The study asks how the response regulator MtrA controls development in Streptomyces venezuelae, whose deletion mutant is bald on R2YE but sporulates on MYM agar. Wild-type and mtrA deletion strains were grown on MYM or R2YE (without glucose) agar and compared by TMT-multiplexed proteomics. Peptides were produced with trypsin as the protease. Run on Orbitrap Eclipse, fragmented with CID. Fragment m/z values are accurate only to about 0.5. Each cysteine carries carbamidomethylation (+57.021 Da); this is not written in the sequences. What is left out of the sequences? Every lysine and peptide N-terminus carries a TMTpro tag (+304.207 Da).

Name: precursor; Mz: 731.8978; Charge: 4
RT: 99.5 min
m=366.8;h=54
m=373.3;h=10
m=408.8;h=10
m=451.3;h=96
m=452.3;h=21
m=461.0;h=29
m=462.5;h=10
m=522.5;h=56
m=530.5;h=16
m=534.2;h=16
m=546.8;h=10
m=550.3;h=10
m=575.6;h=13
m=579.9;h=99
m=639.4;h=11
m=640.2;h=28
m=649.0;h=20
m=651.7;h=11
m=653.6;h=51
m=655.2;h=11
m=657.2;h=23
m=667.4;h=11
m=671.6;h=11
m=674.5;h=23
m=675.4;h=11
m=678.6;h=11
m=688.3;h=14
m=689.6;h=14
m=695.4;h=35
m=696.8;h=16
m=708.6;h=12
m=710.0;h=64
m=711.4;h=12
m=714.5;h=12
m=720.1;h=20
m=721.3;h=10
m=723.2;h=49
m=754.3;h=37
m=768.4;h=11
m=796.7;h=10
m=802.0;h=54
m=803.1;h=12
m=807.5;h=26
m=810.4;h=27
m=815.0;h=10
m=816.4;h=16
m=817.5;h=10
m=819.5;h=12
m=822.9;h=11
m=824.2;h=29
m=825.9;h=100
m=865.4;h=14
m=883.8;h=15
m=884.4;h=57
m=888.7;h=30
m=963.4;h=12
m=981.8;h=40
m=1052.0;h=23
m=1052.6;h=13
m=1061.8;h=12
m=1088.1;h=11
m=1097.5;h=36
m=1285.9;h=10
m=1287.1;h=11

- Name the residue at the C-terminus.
  The residue is lysine (K).

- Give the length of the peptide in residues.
  A total of 22 residues.

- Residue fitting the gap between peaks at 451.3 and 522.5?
  A gap of 71.2 fits alanine (A), residue mass 71.0.

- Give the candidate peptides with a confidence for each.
  AQGLAADQVFLDLEDACAPLAK
Probability: 0.99

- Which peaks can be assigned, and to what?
  451.3 [y(1)], 710.0 [b(11)^2], 884.4 [y(13)^2], 522.5 [y(2)], 366.8 [y(4)^2], 653.6 [b(10)^2], 981.8 [b(16)^2], 754.3 [y(11)^2], 1097.5 [b(18)^2], 888.7 [b(14)^2], 824.2 [b(13)^2], 640.2 [y(9)^2], 674.5 [b(4)], 452.3 [y(1)+i], 696.8 [y(10)^2], 575.6 [y(8)^2], 1061.8 [b(17)^2], 675.4 [b(4)+i]

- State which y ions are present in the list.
  y1, y2, y4, y8, y9, y10, y11 and y13.

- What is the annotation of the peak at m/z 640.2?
  m/z 640.2 is y(9)^2: the last 9 residues (EDACAPLAK), charge 2+.

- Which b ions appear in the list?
  b4, b10, b11, b13, b14, b16, b17 and b18.

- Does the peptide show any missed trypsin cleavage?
  No missed sites.